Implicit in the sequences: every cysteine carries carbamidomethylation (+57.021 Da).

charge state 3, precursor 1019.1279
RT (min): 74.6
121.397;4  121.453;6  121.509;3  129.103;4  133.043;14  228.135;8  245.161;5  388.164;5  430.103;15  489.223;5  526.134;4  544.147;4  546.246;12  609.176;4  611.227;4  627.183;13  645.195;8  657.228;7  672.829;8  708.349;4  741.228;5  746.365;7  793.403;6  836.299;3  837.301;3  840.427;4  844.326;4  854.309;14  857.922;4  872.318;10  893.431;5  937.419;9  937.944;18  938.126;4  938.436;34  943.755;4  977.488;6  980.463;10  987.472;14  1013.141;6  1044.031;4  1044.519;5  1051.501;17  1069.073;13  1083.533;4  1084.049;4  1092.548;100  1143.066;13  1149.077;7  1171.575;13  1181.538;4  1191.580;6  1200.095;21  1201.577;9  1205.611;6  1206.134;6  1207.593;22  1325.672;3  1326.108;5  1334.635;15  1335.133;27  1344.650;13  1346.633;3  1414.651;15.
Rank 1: GGICN[Ammonia-loss]GDGGTPLVCEGLAHGVASFSLGPCGR - likely, 70%
Annotated peaks: 1092.548 y21^2, 1207.593 y12, 1200.095 y24^2, 937.944 y18^2, 1051.501 y10, 1414.651 y28^2, 430.103 internal CN[Ammonia-loss]GD, 133.043 imm. C(cam), 854.309 b10-18, 987.472 y19^2, 1344.650 y13, 1143.066 y22^2, 1171.575 y23^2, 546.246 y5, 980.463 y9, 872.318 b10, 672.829 y13^2, 228.135 b3, 746.365 y7, 657.228 b7, 1013.141 parent-18^3, 1191.580 y24-17^2, 793.403 y16^2, 1326.108 y27-17^2, 489.223 y4, 388.164 b4, 893.431 y8, 844.326 a10, 1083.533 y21-18^2, 857.922 y17^2, 708.349 y14^2, 1181.538 b13

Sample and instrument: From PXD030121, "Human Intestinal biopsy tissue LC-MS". The analysed material came from Homo sapiens. The sample: material: colon biopsy tissue; clinical group: severe ulcerative colitis; treatment: none (no infliximab history). Proteins were cut into peptides with trypsin. MS2 spectra: HCD, acquired on Orbitrap Exploris 480.